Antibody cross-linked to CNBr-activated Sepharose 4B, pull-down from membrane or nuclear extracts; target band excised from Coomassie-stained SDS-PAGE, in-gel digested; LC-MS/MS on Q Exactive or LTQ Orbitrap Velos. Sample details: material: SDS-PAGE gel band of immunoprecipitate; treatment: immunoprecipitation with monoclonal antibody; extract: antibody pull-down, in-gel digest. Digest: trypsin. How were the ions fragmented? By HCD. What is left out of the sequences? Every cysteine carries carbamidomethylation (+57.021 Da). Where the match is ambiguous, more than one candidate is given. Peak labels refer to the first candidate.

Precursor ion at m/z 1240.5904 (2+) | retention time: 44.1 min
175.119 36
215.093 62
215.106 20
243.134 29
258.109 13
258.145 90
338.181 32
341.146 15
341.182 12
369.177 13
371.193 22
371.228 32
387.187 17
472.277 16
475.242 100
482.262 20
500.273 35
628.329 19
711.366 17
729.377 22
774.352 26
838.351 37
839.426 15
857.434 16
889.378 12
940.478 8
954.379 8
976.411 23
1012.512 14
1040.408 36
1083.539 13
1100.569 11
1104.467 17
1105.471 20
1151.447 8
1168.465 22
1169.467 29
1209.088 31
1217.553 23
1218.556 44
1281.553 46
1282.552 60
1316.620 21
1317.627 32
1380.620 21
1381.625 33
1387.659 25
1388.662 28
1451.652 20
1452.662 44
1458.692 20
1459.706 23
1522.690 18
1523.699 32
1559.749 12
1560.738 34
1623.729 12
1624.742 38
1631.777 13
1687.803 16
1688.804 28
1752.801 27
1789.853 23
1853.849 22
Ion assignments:
y1	175.119
int(LE)	243.134
int(EQ)	258.109
b3	258.145
y2	338.181
int(LEQ)	371.193
b4	371.228
a5	472.277
y3	475.242
b5-H2O	482.262
b5	500.273
b6	628.329
b7-H2O	711.366
b7	729.377
y6-CH4SO	774.352
y6	838.351
b9-H2O	839.426
b9	857.434
y7-CH4SO	889.378
b10-H2O	940.478
y8-CH4SO	976.411
y8	1040.408
b12-NH3	1083.539
y9-CH4SO	1104.467
y9-CH4SO isotope	1105.471
y9-NH3	1151.447
y9	1168.465
y9 isotope	1169.467
y10-CH4SO	1217.553
y10	1281.553
y10 isotope	1282.552
y11-CH4SO	1316.620
y11-CH4SO isotope	1317.627
y11	1380.620
y11 isotope	1381.625
y12-CH4SO	1387.659
y12-CH4SO isotope	1388.662
y12	1451.652
y13-CH4SO	1458.692
y13-CH4SO isotope	1459.706
y13	1522.690
y13 isotope	1523.699
y14-CH4SO	1559.749
y14	1623.729
y16-CH4SO	1687.803
y16-CH4SO isotope	1688.804
Best match: SGILEQTGATAAVLQSDTM(+15.99)DHYR - confident, 99%
Formula: C103H166N30O39S
Theoretical neutral mass: 2479.1649 Da
Precursor mass error: +0.5 ppm
Explained intensity: 73%
Cleavages seen: 16 of 22
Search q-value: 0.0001
Measured neutral mass: 2479.166 Da